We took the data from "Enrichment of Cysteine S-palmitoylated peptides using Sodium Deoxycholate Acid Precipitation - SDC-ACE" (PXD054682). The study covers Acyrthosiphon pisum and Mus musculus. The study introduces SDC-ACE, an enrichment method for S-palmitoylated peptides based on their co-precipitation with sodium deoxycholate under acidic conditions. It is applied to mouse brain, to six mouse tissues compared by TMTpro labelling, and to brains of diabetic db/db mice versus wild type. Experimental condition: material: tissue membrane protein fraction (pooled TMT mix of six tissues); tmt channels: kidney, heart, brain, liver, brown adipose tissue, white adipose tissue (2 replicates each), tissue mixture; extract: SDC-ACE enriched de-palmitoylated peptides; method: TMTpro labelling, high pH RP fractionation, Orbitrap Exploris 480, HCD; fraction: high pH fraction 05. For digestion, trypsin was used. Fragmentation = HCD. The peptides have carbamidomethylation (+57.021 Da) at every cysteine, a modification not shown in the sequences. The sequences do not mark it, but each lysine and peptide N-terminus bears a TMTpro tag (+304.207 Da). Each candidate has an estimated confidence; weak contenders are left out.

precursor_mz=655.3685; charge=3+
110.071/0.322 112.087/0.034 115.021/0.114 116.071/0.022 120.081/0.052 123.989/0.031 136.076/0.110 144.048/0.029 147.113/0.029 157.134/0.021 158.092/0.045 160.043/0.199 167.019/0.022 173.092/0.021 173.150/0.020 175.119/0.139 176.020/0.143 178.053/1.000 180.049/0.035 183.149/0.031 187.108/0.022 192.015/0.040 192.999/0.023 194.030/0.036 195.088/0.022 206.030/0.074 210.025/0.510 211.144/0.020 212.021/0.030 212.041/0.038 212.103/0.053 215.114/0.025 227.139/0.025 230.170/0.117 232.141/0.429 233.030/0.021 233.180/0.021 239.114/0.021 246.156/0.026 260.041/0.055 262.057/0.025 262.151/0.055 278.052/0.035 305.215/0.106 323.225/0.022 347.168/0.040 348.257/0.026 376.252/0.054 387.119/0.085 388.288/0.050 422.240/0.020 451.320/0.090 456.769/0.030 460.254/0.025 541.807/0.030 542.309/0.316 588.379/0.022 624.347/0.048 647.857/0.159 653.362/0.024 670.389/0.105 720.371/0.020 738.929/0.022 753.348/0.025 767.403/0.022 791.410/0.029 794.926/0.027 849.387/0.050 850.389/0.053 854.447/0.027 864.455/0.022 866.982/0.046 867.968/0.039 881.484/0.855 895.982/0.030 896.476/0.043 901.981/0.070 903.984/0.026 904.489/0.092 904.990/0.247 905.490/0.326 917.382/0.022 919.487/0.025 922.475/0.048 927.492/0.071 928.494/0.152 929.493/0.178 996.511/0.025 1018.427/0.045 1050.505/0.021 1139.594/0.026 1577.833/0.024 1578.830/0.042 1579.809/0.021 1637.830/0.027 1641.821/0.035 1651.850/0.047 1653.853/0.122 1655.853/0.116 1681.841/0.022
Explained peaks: 175.119 = y_1; 232.141 = y_2; 347.168 = y_3; 460.254 = y_4; 670.389 = y_6; 881.484 = y_8; 996.511 = y_9; 794.926 = y_11^2+; 376.252 = b_1; 542.309 = b_4^2+; 647.857 = b_6^2+; 866.982 = b_10^2+; 158.092 = y_1-17; 215.114 = y_2-17; 653.362 = y_6-17; 767.403 = y_7-17; 864.455 = y_8-17; 348.257 = a_1; 422.240 = PNPI internal; 112.087 = imm. R-17; 305.215 = cleaved tag
Interpretation: ACKDPNPIIDGR, firm
Molecular formula: C72[13C]14H144N20[15N]4O25S; Calculated mass: 1963.0806 Da; Error: +1.5 ppm; Bond coverage: 8 of 11; Order not fixed by the main ion series: C2-K3, P5-N6, P7-I8